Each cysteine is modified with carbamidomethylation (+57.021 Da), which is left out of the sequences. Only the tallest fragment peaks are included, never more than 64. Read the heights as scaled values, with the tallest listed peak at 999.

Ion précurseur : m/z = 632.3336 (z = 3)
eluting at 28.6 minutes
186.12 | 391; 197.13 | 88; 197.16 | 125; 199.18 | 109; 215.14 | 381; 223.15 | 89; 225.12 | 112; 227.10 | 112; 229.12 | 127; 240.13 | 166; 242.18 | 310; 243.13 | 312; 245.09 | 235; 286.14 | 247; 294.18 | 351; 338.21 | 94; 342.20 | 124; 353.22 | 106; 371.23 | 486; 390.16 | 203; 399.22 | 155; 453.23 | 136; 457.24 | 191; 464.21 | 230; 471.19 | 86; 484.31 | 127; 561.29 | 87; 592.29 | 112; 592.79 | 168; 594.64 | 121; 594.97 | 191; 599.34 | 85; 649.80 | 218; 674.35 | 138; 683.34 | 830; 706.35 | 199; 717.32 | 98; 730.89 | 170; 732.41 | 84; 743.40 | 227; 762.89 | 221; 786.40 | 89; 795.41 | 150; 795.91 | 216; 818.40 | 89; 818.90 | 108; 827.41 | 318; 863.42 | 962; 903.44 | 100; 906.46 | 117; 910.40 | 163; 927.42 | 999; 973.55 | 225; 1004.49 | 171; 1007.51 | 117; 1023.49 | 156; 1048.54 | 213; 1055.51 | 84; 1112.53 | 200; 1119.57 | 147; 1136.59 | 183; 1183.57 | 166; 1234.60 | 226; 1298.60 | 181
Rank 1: IKELLDAGKPM[+15.9949]PEYFK - secure, 99%
Modified residues: oxidation on M11
Elemental formula: C88H139N19O25S
Monoisotopic mass: 1893.9910 Da
Precursor error: -6.4 ppm
Share of listed intensity explained: 77%
From protein: Fumarate hydratase class I (Fjoh_0881, A5FLK6)
Protein positions: 396-411
Species: Flavobacterium johnsoniae
Precursor neutral mass: 1893.979 Da
Stretches of unproven order: P10-M11, P12-E13, F15-K16
Marked peaks: [(186.12, "int GK"), (215.14, "int EL-CO"), (225.12, "int EL-H2O"), (227.10, "int PE"), (229.12, "int LD"), (242.18, "b2+"), (243.13, "int EL"), (245.09, "int PM[+15.9949]"), (294.18, "y2+"), (342.20, "int LLD"), (353.22, "b3-H2O+"), (371.23, "b3+"), (390.16, "int PEY"), (457.24, "y3+"), (464.21, "y7++"), (471.19, "int PM[+15.9949]PE"), (484.31, "b4+"), (592.29, "y10++"), (594.64, "y15+++"), (594.97, "y15+++ M+1"), (649.80, "y11++"), (674.35, "y12-CH4SO++"), (683.34, "y5+"), (706.35, "y12++"), (730.89, "y13-CH4SO++"), (762.89, "y13++"), (795.41, "y14-CH4SO++"), (795.91, "y14-CH4SO++ M+1"), (818.40, "y14-H2O++"), (818.90, "y14-NH3++"), (827.41, "y14++"), (863.42, "y7-CH4SO+"), (910.40, "y7-NH3+"), (927.42, "y7+"), (1048.54, "y9-CH4SO+"), (1055.51, "y8+"), (1112.53, "y9+"), (1119.57, "y10-CH4SO+"), (1183.57, "y10+"), (1234.60, "y11-CH4SO+"), (1298.60, "y11+")]

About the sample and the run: The sample analysed here came from Flavobacterium johnsoniae UW101. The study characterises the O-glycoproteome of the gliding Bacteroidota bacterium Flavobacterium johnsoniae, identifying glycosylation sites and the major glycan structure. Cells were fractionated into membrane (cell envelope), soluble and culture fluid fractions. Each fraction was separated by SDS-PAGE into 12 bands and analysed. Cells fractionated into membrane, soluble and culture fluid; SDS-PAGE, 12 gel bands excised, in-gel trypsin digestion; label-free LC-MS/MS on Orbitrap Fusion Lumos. The protein sample was treated with trypsin for digestion. Mass spectrometer used: Orbitrap Fusion Lumos.